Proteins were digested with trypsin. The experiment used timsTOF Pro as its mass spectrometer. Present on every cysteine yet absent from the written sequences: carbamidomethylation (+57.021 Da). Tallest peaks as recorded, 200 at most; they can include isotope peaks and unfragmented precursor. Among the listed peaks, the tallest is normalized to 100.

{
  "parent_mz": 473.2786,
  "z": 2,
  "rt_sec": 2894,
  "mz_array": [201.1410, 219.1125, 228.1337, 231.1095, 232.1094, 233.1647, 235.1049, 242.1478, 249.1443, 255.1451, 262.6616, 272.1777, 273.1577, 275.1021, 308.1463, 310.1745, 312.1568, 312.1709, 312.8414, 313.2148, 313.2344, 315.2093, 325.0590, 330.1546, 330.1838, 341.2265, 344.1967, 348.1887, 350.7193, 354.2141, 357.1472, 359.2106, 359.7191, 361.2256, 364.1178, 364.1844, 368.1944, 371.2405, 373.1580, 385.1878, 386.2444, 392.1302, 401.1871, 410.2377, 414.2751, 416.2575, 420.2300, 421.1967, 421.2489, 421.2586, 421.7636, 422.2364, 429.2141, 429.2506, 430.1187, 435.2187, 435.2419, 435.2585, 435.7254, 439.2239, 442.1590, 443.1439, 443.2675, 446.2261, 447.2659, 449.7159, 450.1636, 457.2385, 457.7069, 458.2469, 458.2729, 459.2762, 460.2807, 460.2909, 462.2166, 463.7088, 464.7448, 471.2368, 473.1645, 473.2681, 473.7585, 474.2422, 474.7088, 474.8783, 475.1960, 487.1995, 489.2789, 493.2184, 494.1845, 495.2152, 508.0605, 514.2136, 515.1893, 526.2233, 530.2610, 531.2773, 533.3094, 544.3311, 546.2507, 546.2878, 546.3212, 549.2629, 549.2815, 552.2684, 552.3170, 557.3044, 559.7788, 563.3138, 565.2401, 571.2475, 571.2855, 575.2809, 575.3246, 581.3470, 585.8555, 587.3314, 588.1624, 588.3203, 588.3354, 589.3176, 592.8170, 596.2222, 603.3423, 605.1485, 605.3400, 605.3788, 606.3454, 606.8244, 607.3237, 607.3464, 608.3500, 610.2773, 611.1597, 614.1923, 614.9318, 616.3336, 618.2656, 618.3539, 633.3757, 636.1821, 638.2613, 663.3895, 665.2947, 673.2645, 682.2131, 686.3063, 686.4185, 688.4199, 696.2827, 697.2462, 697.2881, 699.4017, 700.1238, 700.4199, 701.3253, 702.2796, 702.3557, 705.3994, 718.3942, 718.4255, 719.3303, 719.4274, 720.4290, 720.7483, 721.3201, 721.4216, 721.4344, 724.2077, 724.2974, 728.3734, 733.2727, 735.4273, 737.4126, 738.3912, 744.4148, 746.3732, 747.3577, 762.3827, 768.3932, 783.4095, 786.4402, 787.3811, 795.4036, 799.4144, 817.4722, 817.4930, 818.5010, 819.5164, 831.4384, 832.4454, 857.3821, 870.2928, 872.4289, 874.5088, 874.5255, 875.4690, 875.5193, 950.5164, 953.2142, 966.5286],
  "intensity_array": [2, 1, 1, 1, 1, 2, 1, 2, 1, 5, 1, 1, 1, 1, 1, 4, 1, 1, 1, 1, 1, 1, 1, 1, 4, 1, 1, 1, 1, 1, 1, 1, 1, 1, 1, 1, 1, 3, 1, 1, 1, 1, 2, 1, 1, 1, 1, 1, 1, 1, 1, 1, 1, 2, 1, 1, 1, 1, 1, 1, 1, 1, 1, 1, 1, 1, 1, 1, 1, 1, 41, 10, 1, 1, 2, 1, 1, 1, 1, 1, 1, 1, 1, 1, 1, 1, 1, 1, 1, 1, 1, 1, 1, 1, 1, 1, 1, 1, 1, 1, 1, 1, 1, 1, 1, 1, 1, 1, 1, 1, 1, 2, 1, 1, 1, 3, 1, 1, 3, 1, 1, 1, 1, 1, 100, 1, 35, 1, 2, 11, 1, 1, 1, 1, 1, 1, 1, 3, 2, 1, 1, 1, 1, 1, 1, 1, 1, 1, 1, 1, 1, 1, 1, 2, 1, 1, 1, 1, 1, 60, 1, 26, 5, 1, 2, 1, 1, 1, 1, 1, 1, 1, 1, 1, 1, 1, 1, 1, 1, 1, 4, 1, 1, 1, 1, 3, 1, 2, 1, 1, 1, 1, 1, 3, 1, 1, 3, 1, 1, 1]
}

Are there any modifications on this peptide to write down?
No, nothing to report.

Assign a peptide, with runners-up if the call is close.
AGVLFSVPR
Chance of being right: 99%

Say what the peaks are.
b(3) 228.1337
y(2)-NH3 255.1451
y(3)-NH3 354.2141
y(6)++ 359.7191
y(3) 371.2405
y(8)-NH3++ 429.2506
y(4) 458.2729
y(4) isotope 459.2762
y(4) 2nd isotope 460.2807
b(6)-H2O 557.3044
b(6) 575.3246
y(5)-H2O 587.3314
y(5)-NH3 588.3203
y(5) 605.3400
y(5) isotope 606.3454
y(5) 2nd isotope 607.3464
y(5) 3rd isotope 608.3500
y(6)-H2O 700.4199
y(6) 718.4255
y(6) isotope 719.4274
y(6) 2nd isotope 720.4290
y(7) 817.4930
y(7) isotope 818.5010
y(8) 874.5088
y(8) isotope 875.5193

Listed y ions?
y3, y4, y5, y6, y7 and y8.

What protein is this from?
Histone H2A (EDS130_LOCUS3983, A0A813QSR1, Adineta ricciae), residues 24 to 32; number of other genes with the same peptide: 12.

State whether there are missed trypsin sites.
Missed cleavages: none.

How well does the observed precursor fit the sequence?
The mass error is -1.8 ppm, as the calculated m/z is 473.2795.